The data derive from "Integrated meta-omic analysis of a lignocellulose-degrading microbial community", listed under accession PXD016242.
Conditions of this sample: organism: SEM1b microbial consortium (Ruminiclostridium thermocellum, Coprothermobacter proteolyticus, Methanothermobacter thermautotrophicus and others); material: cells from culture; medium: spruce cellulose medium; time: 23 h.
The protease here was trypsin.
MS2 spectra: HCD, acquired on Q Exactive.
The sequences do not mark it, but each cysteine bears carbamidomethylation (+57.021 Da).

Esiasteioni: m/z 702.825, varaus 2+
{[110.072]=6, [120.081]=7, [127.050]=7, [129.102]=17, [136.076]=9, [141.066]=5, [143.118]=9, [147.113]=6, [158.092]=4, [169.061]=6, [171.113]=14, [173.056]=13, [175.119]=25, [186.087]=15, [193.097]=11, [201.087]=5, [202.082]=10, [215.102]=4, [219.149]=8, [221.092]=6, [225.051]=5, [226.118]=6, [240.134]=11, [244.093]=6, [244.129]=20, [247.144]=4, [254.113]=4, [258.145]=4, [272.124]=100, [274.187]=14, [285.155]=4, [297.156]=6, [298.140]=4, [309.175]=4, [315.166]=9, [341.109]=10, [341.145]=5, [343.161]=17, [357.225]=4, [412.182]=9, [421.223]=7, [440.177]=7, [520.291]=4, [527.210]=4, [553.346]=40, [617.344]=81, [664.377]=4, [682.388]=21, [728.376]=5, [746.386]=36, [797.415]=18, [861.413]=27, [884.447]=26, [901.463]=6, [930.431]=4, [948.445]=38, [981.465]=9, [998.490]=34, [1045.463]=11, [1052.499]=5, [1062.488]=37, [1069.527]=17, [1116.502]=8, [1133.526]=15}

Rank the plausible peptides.
GDVANSDEPVM[Oxidation]VR (confident, 99%)

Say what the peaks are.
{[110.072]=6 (none), [120.081]=7 (none), [127.050]=7 (none), [129.102]=17 (none), [136.076]=9 (none), [141.066]=5 (none), [143.118]=9 (int VA-CO), [147.113]=6 (none), [158.092]=4 (y(1)-NH3), [169.061]=6 (none), [171.113]=14 (int VA), [173.056]=13 (b(2)), [175.119]=25 (y(1)), [186.087]=15 (int AN), [193.097]=11 (none), [201.087]=5 (none), [202.082]=10 (int NS), [215.102]=4 (int DV), [219.149]=8 (none), [221.092]=6 (none), [225.051]=5 (none), [226.118]=6 (none), [240.134]=11 (none), [244.093]=6 (none), [244.129]=20 (a(3)), [247.144]=4 (none), [254.113]=4 (b(3)-H2O), [258.145]=4 (none), [272.124]=100 (b(3)), [274.187]=14 (y(2)), [285.155]=4 (int VAN), [297.156]=6 (none), [298.140]=4 (none), [309.175]=4 (none), [315.166]=9 (a(4)), [341.109]=10 (none), [341.145]=5 (none), [343.161]=17 (b(4)), [357.225]=4 (y(3)-CH4SO), [412.182]=9 (none), [421.223]=7 (y(3)), [440.177]=7 (b(5)-NH3), [520.291]=4 (y(4)), [527.210]=4 (b(6)-NH3), [553.346]=40 (y(5)-CH4SO), [617.344]=81 (y(5)), [664.377]=4 (none), [682.388]=21 (y(6)-CH4SO), [728.376]=5 (y(6)-H2O), [746.386]=36 (y(6)), [797.415]=18 (y(7)-CH4SO), [861.413]=27 (y(7)), [884.447]=26 (y(8)-CH4SO), [901.463]=6 (none), [930.431]=4 (y(8)-H2O), [948.445]=38 (y(8)), [981.465]=9 (none), [998.490]=34 (y(9)-CH4SO), [1045.463]=11 (y(9)-NH3), [1052.499]=5 (none), [1062.488]=37 (y(9)), [1069.527]=17 (y(10)-CH4SO), [1116.502]=8 (y(10)-NH3), [1133.526]=15 (y(10))}

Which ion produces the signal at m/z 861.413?
The peak at m/z 861.413 is assigned to y(7), which represents the last 7 residues (DEPVMVR), charge 1+.

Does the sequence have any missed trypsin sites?
No missed sites.

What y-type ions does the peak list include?
y1, y2, y3, y4, y5, y6, y7, y8, y9 and y10.

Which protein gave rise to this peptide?
Riboflavin biosynthesis protein RibBA (ribBA, A3DBL8, Acetivibrio thermocellus), residues 240 to 252.